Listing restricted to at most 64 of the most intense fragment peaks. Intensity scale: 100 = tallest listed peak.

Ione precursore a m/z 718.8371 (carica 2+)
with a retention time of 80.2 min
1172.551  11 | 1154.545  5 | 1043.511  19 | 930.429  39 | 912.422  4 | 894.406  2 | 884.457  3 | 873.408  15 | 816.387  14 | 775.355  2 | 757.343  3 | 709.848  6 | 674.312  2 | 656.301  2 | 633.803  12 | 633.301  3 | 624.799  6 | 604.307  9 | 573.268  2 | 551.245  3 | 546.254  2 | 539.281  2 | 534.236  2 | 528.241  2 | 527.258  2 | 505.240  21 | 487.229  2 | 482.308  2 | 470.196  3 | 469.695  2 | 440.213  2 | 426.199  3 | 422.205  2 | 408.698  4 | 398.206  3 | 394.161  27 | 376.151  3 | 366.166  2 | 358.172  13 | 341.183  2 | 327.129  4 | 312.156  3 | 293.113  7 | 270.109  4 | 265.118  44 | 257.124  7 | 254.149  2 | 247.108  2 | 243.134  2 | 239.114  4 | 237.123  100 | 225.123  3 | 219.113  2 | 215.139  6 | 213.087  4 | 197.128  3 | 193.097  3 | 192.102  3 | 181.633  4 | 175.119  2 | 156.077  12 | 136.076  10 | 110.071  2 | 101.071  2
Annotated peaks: {"156.08": "y1 +H", "257.12": "y2 +T", "358.17": "y3 +T", "505.24": "y4 +F", "604.31": "y5 +V", "816.39": "y7 +PD", "408.70": "y7²⁺", "873.41": "y8 +G", "930.43": "y9 +G", "1043.51": "y10 +L", "1172.55": "y11 +E", "265.12": "b2 +TY", "394.16": "b3 +E", "239.11": "y2-H2O", "487.23": "y4-H2O", "912.42": "y9-H2O", "1154.55": "y11-H2O", "247.11": "b2-H2O", "376.15": "b3-H2O", "546.25": "b5-H2O", "237.12": "a2", "366.17": "a3", "213.09": "internal PD", "215.14": "internal EL-CO", "225.12": "internal EL-H2O", "243.13": "internal EL", "270.11": "internal GPD", "293.11": "internal YE", "312.16": "internal PDV", "327.13": "internal GGPD", "110.07": "H immonium", "136.08": "Y immonium"}
Suggested sequence: TYELGGPDVFTTH [0.99]
Mods: none
Elemental formula: C65H93N15O22
Calculated monoisotopic mass: 1435.6620 Da
Error: -1.6 ppm
Bonds covered: 10 of 12
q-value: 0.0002
Source protein: NADH dehydrogenase [ubiquinone] 1 alpha subcomplex subunit 9, mitochondrial (At2g20360, Q9SK66)
Location: 279-291
Species: Arabidopsis thaliana
Termini: one end was not made by the enzyme
Order not shown by the fragments: T1-Y2, P7-D8

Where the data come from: Organism: Arabidopsis thaliana. Recorded for this sample: genotype: DCS2 overexpression (YFP tag); treatment: immunoprecipitation bait DCS2 (YFP tag). Cleaved with trypsin. Spectra were acquired by HCD fragmentation; the instrument was Orbitrap Fusion.